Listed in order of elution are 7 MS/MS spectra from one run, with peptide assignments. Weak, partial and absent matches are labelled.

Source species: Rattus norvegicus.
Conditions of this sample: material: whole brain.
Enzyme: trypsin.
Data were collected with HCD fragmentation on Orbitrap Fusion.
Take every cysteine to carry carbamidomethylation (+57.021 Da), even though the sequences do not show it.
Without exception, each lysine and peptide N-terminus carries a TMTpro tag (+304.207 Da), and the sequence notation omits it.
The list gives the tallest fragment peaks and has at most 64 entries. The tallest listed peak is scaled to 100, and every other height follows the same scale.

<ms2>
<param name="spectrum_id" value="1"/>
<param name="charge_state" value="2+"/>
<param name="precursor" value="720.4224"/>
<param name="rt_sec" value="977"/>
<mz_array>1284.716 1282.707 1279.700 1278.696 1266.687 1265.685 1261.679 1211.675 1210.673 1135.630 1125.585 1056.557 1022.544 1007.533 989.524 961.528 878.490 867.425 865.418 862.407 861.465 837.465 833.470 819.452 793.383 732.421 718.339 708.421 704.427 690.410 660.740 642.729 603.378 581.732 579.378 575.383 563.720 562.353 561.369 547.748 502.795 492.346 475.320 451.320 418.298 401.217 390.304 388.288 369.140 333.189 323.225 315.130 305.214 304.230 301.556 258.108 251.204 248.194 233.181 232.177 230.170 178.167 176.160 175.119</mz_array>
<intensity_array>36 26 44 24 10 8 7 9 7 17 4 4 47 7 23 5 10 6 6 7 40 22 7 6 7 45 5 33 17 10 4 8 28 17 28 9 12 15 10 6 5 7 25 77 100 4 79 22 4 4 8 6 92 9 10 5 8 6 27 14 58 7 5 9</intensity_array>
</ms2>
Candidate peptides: {"IGQEEQK": "fairly high"}
Monoisotopic mass: 1438.8277 Da
Species: Rattus norvegicus
Neutral mass: 1438.830 Da
Order not shown by the fragments: none
Annotated peaks: internal QE = 258.108, intact tag = 305.214, internal GQE = 315.130, a1 = 390.304, b1 = 418.298, y1 = 451.320, b2 = 475.320, y2-18 = 561.369, y2-17 = 562.353, a3 = 575.383, y2 = 579.378, b3 = 603.378, y3-18 = 690.410, a4 = 704.427, y3 = 708.421, b4 = 732.421, y4-18 = 819.452, a5 = 833.470, y4 = 837.465, b5 = 861.465, a6 = 961.528, b6 = 989.524, y6 = 1022.544

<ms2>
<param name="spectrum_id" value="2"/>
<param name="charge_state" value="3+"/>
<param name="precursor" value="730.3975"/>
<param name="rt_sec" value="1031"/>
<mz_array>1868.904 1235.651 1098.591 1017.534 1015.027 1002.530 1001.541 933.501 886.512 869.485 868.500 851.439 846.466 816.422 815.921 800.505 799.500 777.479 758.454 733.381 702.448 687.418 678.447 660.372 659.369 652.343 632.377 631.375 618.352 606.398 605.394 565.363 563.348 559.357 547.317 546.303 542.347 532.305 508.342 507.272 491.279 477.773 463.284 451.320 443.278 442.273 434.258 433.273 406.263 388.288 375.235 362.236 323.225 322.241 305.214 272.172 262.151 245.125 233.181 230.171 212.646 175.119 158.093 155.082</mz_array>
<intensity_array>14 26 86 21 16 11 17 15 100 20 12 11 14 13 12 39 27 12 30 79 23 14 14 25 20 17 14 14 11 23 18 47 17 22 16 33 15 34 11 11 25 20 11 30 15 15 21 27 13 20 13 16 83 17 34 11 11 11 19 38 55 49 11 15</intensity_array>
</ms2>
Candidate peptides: {"QLRDHHESTIHGVLSR": "fairly high"}
Monoisotopic mass: 2188.1786 Da
Species: Rattus norvegicus
Neutral mass: 2188.171 Da
Order not shown by the fragments: L2-H5, E7-V13
Annotated peaks: y1-17 = 158.093, y1 = 175.119, y2-17 = 245.125, y2 = 262.151, intact tag = 305.214, y3 = 375.235, b1 = 433.273, b5^2 = 477.773, b6^2 = 546.303, y10 = 1098.591, y11 = 1235.651

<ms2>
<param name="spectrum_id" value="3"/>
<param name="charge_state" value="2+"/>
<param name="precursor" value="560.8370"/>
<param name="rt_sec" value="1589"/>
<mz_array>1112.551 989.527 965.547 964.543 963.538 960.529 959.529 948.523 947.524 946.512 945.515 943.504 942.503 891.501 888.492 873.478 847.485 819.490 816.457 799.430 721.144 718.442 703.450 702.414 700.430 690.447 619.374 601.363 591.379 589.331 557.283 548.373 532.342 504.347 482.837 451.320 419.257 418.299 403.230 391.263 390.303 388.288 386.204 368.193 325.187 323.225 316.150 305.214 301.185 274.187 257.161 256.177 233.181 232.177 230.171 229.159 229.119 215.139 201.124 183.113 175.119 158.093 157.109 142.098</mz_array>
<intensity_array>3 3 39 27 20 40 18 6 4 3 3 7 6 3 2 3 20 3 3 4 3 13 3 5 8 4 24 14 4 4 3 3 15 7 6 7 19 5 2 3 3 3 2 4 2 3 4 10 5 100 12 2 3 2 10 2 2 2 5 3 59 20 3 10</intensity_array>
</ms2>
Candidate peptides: {"NLSVEVR": "fairly high"}
Monoisotopic mass: 1119.6573 Da
Neutral mass: 1119.659 Da
Order not shown by the fragments: none
Annotated peaks: y1-18 = 157.109, y1-17 = 158.093, y1 = 175.119, internal LS-18 = 183.113, internal LS = 201.124, internal VE = 229.119, y2-18 = 256.177, y2-17 = 257.161, y2 = 274.187, intact tag = 305.214, internal SVE = 316.150, y3-17 = 386.204, a1 = 391.263, y3 = 403.230, b1 = 419.257, a2 = 504.347, b2 = 532.342, y5 = 589.331, a3 = 591.379, b3-18 = 601.363, b3 = 619.374, a4 = 690.447, b4-18 = 700.430, y6 = 702.414, b4 = 718.442, a5 = 819.490, b5 = 847.485

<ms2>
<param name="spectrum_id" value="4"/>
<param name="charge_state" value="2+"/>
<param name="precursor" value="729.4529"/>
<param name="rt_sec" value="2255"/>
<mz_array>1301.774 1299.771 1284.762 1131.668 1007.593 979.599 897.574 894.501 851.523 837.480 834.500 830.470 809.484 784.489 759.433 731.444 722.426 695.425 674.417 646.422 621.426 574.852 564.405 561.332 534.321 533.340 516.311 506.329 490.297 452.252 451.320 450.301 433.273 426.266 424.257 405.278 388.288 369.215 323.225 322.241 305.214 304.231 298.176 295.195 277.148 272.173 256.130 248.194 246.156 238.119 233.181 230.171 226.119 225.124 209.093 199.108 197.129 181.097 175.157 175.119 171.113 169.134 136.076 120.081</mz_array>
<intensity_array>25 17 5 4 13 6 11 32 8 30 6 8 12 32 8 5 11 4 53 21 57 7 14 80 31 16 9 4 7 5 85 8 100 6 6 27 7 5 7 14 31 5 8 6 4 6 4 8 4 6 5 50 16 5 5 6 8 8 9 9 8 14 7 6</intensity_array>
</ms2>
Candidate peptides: {"QQLYGIK": "fairly high"}
Monoisotopic mass: 1456.8899 Da
Neutral mass: 1456.891 Da
Order not shown by the fragments: none
Annotated peaks: imm(Y) = 136.076, internal GI = 171.113, intact tag = 305.214, a1 = 405.278, b1 = 433.273, y1 = 451.320, a2 = 533.340, b2 = 561.332, y2 = 564.405, y3 = 621.426, a3 = 646.422, b3 = 674.417, y4 = 784.489, a4 = 809.484, b4 = 837.480, b5 = 894.501, y5 = 897.574, b6 = 1007.593

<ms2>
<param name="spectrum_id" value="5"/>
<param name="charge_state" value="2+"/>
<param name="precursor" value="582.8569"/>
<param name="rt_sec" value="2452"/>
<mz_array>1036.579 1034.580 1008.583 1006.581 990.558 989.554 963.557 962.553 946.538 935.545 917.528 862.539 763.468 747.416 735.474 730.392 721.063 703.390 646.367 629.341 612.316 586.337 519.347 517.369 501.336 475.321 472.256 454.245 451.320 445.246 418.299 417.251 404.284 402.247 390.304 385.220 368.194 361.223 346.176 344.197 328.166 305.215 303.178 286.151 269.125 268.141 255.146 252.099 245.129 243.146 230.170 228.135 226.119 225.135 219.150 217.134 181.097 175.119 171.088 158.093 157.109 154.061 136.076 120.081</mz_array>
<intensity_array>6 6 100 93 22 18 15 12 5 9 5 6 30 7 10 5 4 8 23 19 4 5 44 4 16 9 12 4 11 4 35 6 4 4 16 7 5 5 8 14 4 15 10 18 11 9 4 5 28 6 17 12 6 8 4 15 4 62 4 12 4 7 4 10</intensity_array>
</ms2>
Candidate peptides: {"LTPFVQR": "medium"}
Neutral mass: 1163.699 Da
Annotated peaks: imm(F) = 120.081, y1-18 = 157.109, y1-17 = 158.093, y1 = 175.119, y2-17 = 286.151, y2 = 303.178, intact tag = 305.215, internal TPF-18 = 328.166, internal PFV = 344.197, internal TPF = 346.176, y3-17 = 385.220, a1 = 390.304, y3 = 402.247, b1 = 418.299, internal TPFV = 445.246, internal PFVQ = 472.256, b2-18 = 501.336, b2 = 519.347, y5-17 = 629.341, y5 = 646.367, y6-17 = 730.392, a4 = 735.474, y6 = 747.416, b4 = 763.468, b5 = 862.539

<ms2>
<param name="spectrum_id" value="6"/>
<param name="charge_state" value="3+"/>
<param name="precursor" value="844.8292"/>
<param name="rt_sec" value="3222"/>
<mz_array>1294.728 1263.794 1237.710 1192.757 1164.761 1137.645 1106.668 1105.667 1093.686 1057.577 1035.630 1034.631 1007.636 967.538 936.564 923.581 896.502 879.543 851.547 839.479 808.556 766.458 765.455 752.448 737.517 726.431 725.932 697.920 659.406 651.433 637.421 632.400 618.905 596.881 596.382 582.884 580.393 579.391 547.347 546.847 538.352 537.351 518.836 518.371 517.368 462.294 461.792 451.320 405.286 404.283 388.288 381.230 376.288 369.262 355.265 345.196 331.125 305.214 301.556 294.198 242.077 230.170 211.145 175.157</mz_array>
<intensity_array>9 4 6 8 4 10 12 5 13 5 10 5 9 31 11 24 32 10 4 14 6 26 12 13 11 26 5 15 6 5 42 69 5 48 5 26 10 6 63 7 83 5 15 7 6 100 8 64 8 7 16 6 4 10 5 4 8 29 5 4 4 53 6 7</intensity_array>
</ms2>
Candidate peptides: {"KADIGVAMGIAGSDVSK as its M+1 isotope": "fairly high"}
Monoisotopic mass: 2530.4610 Da
Neutral mass: 2531.466 Da (M+1 peak)
Order not shown by the fragments: none
Annotated peaks: intact tag = 305.214, internal AGSD = 331.125, b1^2 = 369.262, y1 = 451.320, b3^2 = 462.294, b4^2 = 518.836, y2 = 538.352, b5^2 = 547.347, b6^2 = 596.881, b7^2 = 632.400, y3 = 637.421, b8^2 = 697.920, b9^2 = 726.431, b1 = 737.517, y4 = 752.448, b2 = 808.556, y5 = 839.479, y6 = 896.502, b3 = 923.581, y7 = 967.538, b5 = 1093.686, y9 = 1137.645, a6 = 1164.761, b6 = 1192.757, b7 = 1263.794

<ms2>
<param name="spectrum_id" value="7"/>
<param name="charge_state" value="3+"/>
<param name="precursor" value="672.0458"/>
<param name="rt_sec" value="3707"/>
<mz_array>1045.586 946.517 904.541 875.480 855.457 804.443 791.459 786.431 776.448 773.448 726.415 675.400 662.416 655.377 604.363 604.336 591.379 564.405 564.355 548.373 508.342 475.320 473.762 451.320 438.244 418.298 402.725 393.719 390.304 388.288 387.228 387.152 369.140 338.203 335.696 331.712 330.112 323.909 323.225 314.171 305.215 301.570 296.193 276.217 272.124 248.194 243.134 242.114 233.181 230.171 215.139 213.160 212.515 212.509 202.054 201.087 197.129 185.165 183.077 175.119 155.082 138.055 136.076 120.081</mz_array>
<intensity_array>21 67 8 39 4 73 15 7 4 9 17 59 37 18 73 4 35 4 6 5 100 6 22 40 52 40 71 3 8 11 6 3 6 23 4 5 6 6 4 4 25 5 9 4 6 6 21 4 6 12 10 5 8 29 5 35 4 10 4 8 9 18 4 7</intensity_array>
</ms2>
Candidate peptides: {"IGEAEAAVIEAM(ox)GK as its M+1 isotope": "fairly high"}
Monoisotopic mass: 2012.1109 Da
Neutral mass: 2013.116 Da (M+1 peak)
Order not shown by the fragments: none
Annotated peaks: internal EA-18 = 183.077, internal VI-28 = 185.165, internal EA = 201.087, internal VI = 213.160, internal IE-28 = 215.139, internal IE = 243.134, internal AEA = 272.124, intact tag = 305.215, internal IEA = 314.171, internal GEAE = 387.152, a1 = 390.304, b1 = 418.298, y1 = 451.320, b2 = 475.320, y2 = 508.342, y3-64 = 591.379, b3 = 604.363, y3 = 655.377, y4-64 = 662.416, b4 = 675.400, y4 = 726.415, a5 = 776.448, b5-18 = 786.431, y5-64 = 791.459, b5 = 804.443, y5 = 855.457, b6 = 875.480, y6-64 = 904.541, b7 = 946.517, b8 = 1045.586